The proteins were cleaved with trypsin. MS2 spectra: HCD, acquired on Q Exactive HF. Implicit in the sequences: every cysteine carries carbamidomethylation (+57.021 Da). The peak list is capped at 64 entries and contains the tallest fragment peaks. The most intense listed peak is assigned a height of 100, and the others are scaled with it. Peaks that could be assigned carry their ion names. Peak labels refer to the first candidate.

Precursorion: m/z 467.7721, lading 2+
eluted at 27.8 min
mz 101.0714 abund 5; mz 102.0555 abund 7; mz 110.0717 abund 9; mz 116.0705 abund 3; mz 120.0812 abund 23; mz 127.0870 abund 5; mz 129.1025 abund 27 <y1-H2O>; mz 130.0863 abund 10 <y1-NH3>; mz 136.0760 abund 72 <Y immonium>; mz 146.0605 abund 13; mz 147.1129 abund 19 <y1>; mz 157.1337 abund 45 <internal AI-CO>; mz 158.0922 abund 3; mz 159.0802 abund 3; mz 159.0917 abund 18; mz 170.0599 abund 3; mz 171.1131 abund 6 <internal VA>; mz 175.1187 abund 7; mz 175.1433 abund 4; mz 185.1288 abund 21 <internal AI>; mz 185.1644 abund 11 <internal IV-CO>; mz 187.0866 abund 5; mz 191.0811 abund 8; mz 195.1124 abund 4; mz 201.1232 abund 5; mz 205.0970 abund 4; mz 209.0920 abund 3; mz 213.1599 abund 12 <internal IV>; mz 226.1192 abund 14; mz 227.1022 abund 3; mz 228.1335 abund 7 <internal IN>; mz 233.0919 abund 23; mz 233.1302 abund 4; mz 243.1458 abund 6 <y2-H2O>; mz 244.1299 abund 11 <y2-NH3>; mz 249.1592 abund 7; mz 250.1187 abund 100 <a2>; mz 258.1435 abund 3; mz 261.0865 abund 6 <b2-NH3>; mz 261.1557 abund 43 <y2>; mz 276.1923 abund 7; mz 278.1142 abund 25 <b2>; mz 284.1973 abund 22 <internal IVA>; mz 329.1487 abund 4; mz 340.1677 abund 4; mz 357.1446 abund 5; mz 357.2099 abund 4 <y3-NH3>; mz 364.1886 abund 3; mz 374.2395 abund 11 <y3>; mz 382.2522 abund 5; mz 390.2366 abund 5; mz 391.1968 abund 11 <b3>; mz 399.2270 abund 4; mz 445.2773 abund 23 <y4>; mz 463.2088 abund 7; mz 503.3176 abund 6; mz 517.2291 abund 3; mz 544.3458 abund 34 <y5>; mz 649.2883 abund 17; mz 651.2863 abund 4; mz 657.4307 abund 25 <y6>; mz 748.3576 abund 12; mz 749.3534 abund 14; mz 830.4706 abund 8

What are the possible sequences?
NYIVAINK
How sure: 99%

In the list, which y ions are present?
y1, y2, y3, y4, y5 and y6.